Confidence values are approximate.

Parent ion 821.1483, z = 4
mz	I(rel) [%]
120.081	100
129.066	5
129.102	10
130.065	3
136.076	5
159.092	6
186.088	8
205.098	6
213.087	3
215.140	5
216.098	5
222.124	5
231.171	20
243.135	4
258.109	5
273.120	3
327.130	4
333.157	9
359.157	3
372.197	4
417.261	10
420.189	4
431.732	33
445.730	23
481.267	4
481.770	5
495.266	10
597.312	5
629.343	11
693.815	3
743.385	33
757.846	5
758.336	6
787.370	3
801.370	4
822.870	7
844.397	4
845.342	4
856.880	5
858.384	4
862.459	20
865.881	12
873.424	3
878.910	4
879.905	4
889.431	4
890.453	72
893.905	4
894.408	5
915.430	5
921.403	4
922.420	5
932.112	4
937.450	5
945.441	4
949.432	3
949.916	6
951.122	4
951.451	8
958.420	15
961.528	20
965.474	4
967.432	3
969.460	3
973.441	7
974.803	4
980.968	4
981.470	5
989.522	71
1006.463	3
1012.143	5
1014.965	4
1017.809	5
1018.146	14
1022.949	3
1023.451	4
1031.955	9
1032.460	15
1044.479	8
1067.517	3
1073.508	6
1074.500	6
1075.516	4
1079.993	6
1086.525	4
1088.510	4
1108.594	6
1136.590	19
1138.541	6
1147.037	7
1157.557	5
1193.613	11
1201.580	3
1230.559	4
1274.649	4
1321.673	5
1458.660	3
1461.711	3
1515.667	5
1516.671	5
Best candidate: LFRPDNFVFGQSGAGNNWAKGHYTEGAELV
Probability correct: 50%
Alternatives: IFRPDNFVFGQSGAGNNWAKGHYTEGAELV (50%)
Leucine and isoleucine cannot be told apart here.
Measured neutral mass: 3280.564 Da
Fragment annotation, assuming the first: y(2)+ = 231.171; y(10)+ = 1075.516; y(12)+ = 1274.649; y(16)++ = 873.424; y(18)++ = 937.450; y(19)++ = 980.968; y(21)++ = 1073.508; y(22)++ = 1147.037; b(3)+ = 417.261; b(5)+ = 629.343; b(6)+ = 743.385; b(6)++ = 372.197; b(7)+ = 890.453; b(7)++ = 445.730; b(8)+ = 989.522; b(8)++ = 495.266; b(9)+ = 1136.590; b(10)+ = 1193.613; b(10)++ = 597.312; b(11)+ = 1321.673; b(25)+++ = 932.112; b(26)+++ = 951.122; b(27)++ = 1461.711; b(27)+++ = 974.803; b(28)+++ = 1017.809; y(22)-NH3++ = 1138.541; a(7)+ = 862.459; a(8)+ = 961.528; a(9)+ = 1108.594; internal-GA = 129.066; internal-GQ = 186.088; internal-FG = 205.098; internal-PD = 213.087; internal-EL-CO = 215.140; internal-QS = 216.098; internal-EL = 243.135; internal-EGA = 258.109; internal-GQS = 273.120; internal-PDN = 327.130; internal-FGQ = 333.157; internal-TEGA = 359.157; internal-FGQS = 420.189; immonium F = 120.081; immonium Y = 136.076; immonium W = 159.092; b(26)+++ 13C = 951.451; y(19)++ 13C = 981.470; b(28)+++ 13C = 1018.146

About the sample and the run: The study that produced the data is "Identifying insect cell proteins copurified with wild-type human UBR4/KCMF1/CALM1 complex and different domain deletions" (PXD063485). organism=Trichoplusia ni. Sample conditions: strain: High Five cells; material: purified recombinant human UBR4/KCMF1/CALM1 complex with copurified insect proteins; extract: HisTrap affinity and size-exclusion purification. Digest: Asp-N. The mass spectrometer used was Orbitrap Exploris 480, with HCD as the fragmentation method.